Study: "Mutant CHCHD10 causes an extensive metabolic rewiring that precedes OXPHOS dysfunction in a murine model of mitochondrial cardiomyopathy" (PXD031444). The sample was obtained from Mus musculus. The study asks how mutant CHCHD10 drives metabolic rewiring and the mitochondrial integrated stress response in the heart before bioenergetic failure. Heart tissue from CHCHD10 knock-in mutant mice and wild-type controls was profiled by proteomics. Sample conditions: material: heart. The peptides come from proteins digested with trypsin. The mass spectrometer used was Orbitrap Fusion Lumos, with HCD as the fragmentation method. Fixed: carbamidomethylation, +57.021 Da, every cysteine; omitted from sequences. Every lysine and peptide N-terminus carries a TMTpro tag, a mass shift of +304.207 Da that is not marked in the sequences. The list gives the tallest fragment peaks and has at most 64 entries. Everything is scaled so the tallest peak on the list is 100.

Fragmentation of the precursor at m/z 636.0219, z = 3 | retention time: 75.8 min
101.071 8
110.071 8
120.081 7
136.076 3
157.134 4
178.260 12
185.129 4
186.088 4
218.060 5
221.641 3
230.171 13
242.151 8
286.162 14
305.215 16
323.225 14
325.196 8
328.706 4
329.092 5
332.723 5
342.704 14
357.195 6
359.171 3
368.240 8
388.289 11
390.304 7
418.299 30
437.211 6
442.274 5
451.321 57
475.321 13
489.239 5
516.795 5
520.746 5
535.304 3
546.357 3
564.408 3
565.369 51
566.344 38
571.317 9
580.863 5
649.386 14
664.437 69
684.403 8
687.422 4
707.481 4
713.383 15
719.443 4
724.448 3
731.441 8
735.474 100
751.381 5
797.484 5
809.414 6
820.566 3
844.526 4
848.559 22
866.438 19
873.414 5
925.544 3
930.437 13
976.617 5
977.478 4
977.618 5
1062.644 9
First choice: LFVALQGCM[Oxidation]DK [high]
Chemical formula: C72[13C]14H142N16[15N]4O23S2
Mass error: +4.7 ppm
Cleavages seen: 10 of 10
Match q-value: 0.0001
Taxon: Mus musculus
Neutral mass: 1905.044 Da
Residues the ladder does not order: none
Labelled peaks: 451.321 (y1), 566.344 (y2), 713.383 (y3), 357.195 (y3++), 873.414 (y4), 437.211 (y4++), 930.437 (y5), 418.299 (b1), 565.369 (b2), 664.437 (b3), 735.474 (b4), 848.559 (b5), 976.617 (b6), 649.386 (y3-CH4SO), 325.196 (y3-CH4SO++), 809.414 (y4-CH4SO), 866.438 (y5-CH4SO), 520.746 (y6-H2O++), 390.304 (a1), 707.481 (a4), 820.566 (a5), 157.134 (AL-CO internal), 185.129 (AL internal), 186.088 (QG internal), 218.060 (GC internal), 242.151 (LQ internal), 101.071 (imm. Q), 120.081 (imm. F), 305.215 (tag ion), 977.618 (b6 iso1)